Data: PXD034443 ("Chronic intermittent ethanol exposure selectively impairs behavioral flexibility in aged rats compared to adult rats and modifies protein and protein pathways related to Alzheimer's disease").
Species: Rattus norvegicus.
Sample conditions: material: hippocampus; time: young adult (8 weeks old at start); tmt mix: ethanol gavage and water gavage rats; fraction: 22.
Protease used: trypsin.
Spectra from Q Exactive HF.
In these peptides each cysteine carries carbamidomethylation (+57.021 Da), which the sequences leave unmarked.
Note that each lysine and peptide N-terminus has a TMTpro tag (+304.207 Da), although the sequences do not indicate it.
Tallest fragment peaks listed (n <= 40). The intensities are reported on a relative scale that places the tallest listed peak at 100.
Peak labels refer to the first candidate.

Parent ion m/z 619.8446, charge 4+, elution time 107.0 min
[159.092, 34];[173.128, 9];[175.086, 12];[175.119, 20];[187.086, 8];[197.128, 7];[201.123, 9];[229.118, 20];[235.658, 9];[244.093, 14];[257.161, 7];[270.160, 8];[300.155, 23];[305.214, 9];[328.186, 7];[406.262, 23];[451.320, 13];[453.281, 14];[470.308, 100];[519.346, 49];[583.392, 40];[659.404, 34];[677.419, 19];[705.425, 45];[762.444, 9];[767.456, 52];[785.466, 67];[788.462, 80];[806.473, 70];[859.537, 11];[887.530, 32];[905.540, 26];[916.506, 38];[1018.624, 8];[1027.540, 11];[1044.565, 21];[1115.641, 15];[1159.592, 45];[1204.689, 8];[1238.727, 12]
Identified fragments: {"y1": 175.119, "y4": 470.308, "y4(2+)": 235.658, "y5": 583.392, "y6": 785.466, "y7": 916.506, "y8": 1044.565, "y9": 1159.592, "b1": 406.262, "b2": 519.346, "b3": 705.425, "b4": 806.473, "b5": 905.540, "b6": 1018.624, "b8": 1204.689, "y2-NH3": 257.161, "y4-NH3": 453.281, "y8-NH3": 1027.540, "b4-H2O": 788.462, "b5-H2O": 887.530, "b7-H2O": 1115.641, "TV-CO internal": 173.128, "PV internal": 197.128, "TV internal": 201.123, "LD internal": 229.118, "DQ internal": 244.093, "LDA internal": 300.155, "VLD internal": 328.186, "Imm-W": 159.092, "cleaved tag": 305.214}
Leading candidate: TLWTVLDAIDQMW[+15.9949]LPVVR
Confidence: 0.55
Other possibilities: TLWTVLDAIDQM[+15.9949]WLPVVR (0.40)
Taxon: Rattus norvegicus | Measured neutral mass: 2475.349 Da